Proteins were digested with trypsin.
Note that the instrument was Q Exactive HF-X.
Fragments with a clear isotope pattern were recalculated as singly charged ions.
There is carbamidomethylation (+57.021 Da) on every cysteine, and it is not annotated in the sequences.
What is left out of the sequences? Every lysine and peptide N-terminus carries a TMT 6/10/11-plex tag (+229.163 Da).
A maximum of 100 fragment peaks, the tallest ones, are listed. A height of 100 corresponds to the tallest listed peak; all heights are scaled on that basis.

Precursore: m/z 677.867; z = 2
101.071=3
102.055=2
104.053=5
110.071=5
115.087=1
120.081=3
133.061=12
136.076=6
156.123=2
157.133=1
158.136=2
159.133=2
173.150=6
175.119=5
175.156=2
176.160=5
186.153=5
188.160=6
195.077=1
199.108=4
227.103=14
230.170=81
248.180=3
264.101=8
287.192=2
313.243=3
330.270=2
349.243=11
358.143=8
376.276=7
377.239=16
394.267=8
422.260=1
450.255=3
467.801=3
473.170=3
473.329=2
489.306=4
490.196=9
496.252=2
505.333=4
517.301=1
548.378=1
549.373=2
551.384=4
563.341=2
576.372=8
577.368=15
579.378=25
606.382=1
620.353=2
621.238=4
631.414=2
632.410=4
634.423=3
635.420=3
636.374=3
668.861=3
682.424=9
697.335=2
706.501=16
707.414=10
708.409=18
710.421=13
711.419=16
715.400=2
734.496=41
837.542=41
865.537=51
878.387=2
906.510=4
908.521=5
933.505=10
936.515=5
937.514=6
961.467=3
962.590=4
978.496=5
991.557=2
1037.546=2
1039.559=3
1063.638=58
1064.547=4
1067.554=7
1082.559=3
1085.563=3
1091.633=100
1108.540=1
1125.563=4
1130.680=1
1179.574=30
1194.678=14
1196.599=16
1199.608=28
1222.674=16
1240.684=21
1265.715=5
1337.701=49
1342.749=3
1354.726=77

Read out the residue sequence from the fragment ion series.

The precursor is at m/z 677.867, its charge is 2+, and its neutral mass is 1353.719 Da.

y ions, from the C-terminus, starting at water plus a proton (19.018):
y1 133.061: +114.043 = N
y2 264.101: +131.040 = M
y4 490.196: +226.095 = a gap (could be E + P, in either order)
y5 621.238: +131.042 = M
y6 978.496: +357.258 = K(+229.16)
The last y ion falls 376.23 short of MH+, which corresponds to F with the terminal +229.16

b fragments, read from the N-terminus, starting with one proton (1.007):
b1 377.239: +376.232 = F with the terminal +229.16
b2 734.496: +357.257 = K(+229.16)
b3 865.537: +131.041 = M
b4 962.590: +97.053 = P
b5 1091.633: +129.043 = E
b6 1222.674: +131.041 = M
Gap from the last b ion to MH+ - H2O: 114.04 = N

matched_peptide = FKMPEMN; calculated_mass = 1353.719 Da.

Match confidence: 95%
Assigned peaks:
E immonium	102.055
M immonium	104.053
F immonium	120.081
y1	133.061
cleaved tag	230.170
y2	264.101
a1	349.243
MPE internal	358.143
b1	377.239
y4-NH3	473.170
y4	490.196
y5	621.238
precursor-H2O^2+	668.861
a2	706.501
KMPE internal	715.400
b2	734.496
a3	837.542
b3	865.537
y6-NH3	961.467
b4	962.590
y6	978.496
a5	1063.638
b5	1091.633
a6	1194.678
b6	1222.674
precursor	1354.726